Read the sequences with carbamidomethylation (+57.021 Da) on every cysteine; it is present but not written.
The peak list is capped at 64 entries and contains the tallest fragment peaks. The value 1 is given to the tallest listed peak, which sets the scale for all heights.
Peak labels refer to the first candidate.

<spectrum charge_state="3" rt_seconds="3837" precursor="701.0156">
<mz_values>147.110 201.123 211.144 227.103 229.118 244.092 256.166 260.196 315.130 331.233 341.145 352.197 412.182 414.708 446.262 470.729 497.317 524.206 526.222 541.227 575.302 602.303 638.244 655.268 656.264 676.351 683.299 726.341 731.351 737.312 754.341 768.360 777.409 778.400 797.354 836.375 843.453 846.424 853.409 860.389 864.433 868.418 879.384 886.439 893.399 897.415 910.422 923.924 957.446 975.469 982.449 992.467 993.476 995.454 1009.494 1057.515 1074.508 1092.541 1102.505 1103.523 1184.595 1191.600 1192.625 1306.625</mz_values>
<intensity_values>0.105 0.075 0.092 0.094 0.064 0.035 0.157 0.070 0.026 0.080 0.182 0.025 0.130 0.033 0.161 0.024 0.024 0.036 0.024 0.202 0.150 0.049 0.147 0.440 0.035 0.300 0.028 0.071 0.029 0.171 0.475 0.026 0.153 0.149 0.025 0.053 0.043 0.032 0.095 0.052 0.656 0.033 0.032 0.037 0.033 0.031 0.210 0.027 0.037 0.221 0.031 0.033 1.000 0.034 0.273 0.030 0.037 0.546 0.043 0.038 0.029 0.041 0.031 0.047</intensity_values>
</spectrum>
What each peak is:
ion	m/z
y1	147.110
y2	260.196
y3	331.233
y4	446.262
y5	575.302
y6	676.351
y7	777.409
y8	864.433
y9	993.476
y10	1092.541
y11	1191.600
b3	256.166
b9	910.422
b10	1009.494
y8-H2O	846.424
y9-H2O	975.469
b9-NH3	893.399
b10-NH3	992.467
b13-H2O	1306.625
internal VE-CO	201.123
internal IP	211.144
internal PE	227.103
internal VE	229.118
internal EN	244.092
internal ENA	315.130
internal PEN	341.145
internal PENA	412.182
internal PENAE	541.227
internal PENAEN	655.268
Candidates:
1) AAIPENAENVVESTTEDALK (0.99)
Error: +1.3 ppm; Intensity explained: 73%; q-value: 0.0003; Protein: Uncharacterized protein (SMACR_08204, A0A8S8ZES2); Position in protein: 449-468; Neutral mass: 2100.025 Da; Specificity: one end was not made by the enzyme; Residues whose order the peaks leave open: A1-I3, P4-N9

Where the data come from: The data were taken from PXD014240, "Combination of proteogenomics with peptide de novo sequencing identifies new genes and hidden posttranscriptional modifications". The sample was prepared from Sordaria macrospora. Sample details: strain: R19027 (wild type); genotype: wild type; genome: PRJNA391581; material: mycelium; time: 7 days; medium: BMM liquid medium; method: trypsin digestion, pH 8. The protease used was trypsin.